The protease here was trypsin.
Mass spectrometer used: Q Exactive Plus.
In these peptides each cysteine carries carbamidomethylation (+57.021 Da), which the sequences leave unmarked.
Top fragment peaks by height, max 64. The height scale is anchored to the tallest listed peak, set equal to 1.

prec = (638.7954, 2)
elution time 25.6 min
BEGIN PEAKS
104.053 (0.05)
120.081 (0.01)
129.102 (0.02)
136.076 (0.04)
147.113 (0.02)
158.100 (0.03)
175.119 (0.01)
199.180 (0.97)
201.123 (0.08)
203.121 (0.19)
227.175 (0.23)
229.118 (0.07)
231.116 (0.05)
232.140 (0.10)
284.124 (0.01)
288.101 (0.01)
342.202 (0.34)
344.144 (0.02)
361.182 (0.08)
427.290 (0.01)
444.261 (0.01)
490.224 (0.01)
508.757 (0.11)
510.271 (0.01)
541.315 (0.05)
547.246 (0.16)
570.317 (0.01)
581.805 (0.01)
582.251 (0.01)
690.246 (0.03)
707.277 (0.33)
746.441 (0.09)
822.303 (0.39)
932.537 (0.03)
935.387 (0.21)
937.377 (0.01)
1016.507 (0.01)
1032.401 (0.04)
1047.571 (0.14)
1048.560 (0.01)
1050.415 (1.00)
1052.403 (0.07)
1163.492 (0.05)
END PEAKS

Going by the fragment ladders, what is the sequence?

The uncharged mass of the precursor at m/z 638.7954 (2+) is 1275.576 Da.

y series, read from the C-terminus, starting from water plus a proton (19.018):
y1 175.119: +156.101 = R
y2 232.140: +57.021 = G
y3 361.182: +129.042 = E
y4 490.224: +129.042 = E
y5 547.246: +57.022 = G
y6 707.277: +160.031 = C(+57.02)
y7 822.303: +115.026 = D
y8 935.387: +113.084 = L/I
y9 1050.415: +115.028 = D
y10 1163.492: +113.077 = L/I
Last y ion to whole peptide (MH+): 113.09 = L/I

b series (read from the N-terminus; start 1.007, a proton):
b2 227.175: +226.168 = perhaps L/I + L/I
b3 342.202: +115.027 = D
b5 570.317: +228.115 = a gap (could be D + L/I, or E + V, in either order)

LIDLDCGEEGR is the matched peptide, and its calculated mass is 1275.577 Da. Note that the steps do not separate L from I.

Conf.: 0.99
Fragment annotation: y1+ (175.119), a2+ (199.180), ID-CO internal (201.123), b2+ (227.175), ID internal (229.118), y2+ (232.140), b3+ (342.202), DLD internal (344.144), y3+ (361.182), y4+ (490.224), y5+ (547.246), b5+ (570.317), y10++ (582.251), y6-NH3+ (690.246), y6+ (707.277), y7+ (822.303), y8+ (935.387), y9-H2O+ (1032.401), y9+ (1050.415), y10+ (1163.492)